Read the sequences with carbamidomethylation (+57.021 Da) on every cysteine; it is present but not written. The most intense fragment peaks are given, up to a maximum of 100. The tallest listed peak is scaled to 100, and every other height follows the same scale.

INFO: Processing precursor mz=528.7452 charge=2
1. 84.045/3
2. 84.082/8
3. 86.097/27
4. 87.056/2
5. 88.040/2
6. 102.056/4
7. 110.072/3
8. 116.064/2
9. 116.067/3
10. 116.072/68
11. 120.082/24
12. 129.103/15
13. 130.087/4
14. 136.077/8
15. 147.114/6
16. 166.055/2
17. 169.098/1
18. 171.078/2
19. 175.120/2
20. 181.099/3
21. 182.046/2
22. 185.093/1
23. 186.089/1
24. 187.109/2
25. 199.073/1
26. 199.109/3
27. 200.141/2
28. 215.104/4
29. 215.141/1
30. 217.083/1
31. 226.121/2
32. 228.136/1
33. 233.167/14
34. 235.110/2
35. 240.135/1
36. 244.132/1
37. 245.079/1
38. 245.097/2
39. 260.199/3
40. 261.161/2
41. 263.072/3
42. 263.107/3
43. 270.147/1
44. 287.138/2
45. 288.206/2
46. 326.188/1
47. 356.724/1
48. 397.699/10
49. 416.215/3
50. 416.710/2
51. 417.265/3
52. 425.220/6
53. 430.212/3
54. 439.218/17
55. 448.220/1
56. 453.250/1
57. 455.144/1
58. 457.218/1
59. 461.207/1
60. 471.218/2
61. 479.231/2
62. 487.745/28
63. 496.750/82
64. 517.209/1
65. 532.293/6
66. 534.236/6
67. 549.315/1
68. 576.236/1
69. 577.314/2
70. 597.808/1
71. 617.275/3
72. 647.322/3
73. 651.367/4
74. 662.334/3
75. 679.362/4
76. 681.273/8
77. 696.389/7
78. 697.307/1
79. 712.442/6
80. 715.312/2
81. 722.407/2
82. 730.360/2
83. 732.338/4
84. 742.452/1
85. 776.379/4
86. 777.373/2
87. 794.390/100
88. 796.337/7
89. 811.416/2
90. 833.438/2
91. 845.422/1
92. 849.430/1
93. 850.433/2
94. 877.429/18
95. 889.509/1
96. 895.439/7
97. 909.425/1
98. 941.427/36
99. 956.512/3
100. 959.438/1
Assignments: 86.097 [immonium L/I], 88.040 [immonium D], 116.072 [y1], 120.082 [immonium F], 199.109 [y2-CH4SO], 233.167 [a2], 245.097 [y2-H2O], 261.161 [b2], 263.072 [int. DM[+15.9949]], 263.107 [y2], 397.699 [b6²⁺], 417.265 [b3], 461.207 [y4-CH4SO], 471.218 [b7²⁺], 496.750 [precursor-CH4SO²⁺], 532.293 [b4], 534.236 [int. RDFD], 576.236 [y5-CH4SO], 651.367 [a5], 662.334 [b5-NH3], 679.362 [b5], 732.338 [y6-CH4SO], 776.379 [b6-H2O], 777.373 [b6-H2O 13C], 794.390 [b6], 796.337 [y6], 845.422 [y7-CH4SO], 877.429 [b7-CH4SO], 909.425 [y7], 941.427 [b7]
Assignment: FIRDFDM[+15.9949]P (confidence 0.99)
Cleavages seen: 7 of 7

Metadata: The biological source of the sample is Borreliella burgdorferi. Sample conditions: run type: fraction series; strain: B31-5A4; extract: total proteome, high pH reversed-phase fractionation; fraction: fraction 13.